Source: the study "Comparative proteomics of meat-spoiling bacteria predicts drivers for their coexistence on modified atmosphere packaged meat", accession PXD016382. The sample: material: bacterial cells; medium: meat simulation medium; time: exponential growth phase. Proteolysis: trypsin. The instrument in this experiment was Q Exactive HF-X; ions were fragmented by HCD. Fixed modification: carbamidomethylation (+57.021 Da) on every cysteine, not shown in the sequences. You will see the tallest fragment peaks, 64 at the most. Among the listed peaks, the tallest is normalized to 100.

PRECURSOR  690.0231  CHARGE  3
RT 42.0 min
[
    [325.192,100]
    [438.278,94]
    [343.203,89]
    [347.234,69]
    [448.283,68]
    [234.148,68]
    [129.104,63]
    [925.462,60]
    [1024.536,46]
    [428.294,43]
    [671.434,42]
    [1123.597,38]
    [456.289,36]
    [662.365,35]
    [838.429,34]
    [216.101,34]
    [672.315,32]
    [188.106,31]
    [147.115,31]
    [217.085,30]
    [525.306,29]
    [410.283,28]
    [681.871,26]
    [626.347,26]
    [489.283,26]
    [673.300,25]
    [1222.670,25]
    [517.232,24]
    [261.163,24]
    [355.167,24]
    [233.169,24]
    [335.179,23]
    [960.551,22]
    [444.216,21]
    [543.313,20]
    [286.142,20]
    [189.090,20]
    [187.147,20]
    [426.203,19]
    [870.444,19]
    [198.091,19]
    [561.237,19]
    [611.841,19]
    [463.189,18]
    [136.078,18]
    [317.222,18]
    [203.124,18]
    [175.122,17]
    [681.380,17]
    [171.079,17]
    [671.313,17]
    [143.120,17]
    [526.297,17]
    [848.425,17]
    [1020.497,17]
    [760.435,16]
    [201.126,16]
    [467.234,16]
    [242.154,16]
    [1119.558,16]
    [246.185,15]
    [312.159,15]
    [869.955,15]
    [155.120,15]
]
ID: NTIDTSN[+0.9840]VVVVSPDHGGVTR
Match probability: 85%
Other possibilities: another sequence or form (15%)
Protein's organism: Brochothrix thermosphacta; Observed mass: 2067.047 Da; Order taken from the database: N1-T2, T5-V8, P13-D14, G16-T19
Peaks accounted for:
y1 +R 175.122
y5 489.283
y6 +H 626.347
y8 +PD 838.429
y9 +S 925.462
y10 +V 1024.536
y11 +V 1123.597
y12 +V 1222.670
y12²⁺ 611.841
y17²⁺ 870.444
b2 +NT 216.101
b4 +ID 444.216
b2-H2O 198.091
b3-NH3 312.159
b4-H2O 426.203
a2 188.106